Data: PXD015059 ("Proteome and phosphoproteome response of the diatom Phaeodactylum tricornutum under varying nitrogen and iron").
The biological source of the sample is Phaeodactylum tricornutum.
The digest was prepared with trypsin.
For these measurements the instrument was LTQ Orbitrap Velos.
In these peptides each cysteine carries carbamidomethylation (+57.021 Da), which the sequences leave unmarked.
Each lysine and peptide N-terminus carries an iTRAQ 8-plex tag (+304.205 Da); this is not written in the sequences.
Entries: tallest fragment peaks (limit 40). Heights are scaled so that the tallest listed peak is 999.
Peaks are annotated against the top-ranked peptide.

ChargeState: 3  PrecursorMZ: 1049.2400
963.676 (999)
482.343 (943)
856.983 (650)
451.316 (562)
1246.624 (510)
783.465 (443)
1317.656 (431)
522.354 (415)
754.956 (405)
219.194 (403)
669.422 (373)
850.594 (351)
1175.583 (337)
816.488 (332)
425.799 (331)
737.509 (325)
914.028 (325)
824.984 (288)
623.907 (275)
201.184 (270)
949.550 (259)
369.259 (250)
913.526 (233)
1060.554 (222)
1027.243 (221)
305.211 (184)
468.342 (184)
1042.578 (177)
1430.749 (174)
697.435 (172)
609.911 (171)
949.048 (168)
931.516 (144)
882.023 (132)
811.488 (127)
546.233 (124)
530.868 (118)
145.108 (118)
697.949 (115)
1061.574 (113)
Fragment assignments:
451.316 → y1 +K
522.354 → y2 +A
669.422 → y3 +F
816.488 → y4 +F
931.516 → y5 +D
1060.554 → y6 +E
1175.583 → y7 +D
1246.624 → y8 +A
1317.656 → y9 +A
1430.749 → y10 +L
737.509 → b1 +K
369.259 → b1++
850.594 → b2 +L
425.799 → b2++
963.676 → b3 +L
482.343 → b3++
530.868 → b4++ +P
623.907 → b5++ +W
697.435 → b6++ +F
754.956 → b7++ +D
783.465 → b8++ +G
856.983 → b9++ +M(ox)
913.526 → b10++ +L
949.048 → b11++ +A
546.233 → int. PWFD
305.211 → whole tag
914.028 → b10++ 13C
949.550 → b11++ 13C
Candidate: KLLPWFDGM(ox)LAADEDFFAK picked at isotope +3
Chance of being right: 99%
Competing matches: none close
Modified residues: oxidation on M9
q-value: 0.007
Protein match: fructose-bisphosphate aldolase (Fba3, B7G4R3)
Protein positions: 112-130
Neutral mass: 3144.698 Da (M+3 peak)
Order not shown by the fragments: none